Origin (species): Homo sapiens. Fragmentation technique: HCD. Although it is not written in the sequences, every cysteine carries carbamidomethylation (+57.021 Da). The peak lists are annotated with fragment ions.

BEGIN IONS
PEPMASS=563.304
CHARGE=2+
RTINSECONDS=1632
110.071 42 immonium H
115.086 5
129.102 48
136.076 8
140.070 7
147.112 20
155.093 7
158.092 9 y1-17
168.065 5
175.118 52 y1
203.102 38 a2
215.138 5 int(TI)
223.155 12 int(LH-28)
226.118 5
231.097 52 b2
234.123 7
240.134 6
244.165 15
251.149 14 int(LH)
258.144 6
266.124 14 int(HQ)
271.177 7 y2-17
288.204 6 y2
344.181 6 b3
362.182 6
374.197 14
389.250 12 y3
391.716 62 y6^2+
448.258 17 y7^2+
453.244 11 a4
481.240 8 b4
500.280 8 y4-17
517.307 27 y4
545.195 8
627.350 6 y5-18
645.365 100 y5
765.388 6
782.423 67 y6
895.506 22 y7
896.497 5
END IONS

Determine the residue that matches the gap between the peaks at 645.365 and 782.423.
The residue mass of histidine (H) is 137.059, which matches the gap of 137.058.

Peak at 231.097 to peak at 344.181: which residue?
Gap 113.084: leucine or isoleucine (L/I), residue mass 113.084.

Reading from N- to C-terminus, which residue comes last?
It is arginine (R).

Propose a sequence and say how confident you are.
TELHQQTIR - 99%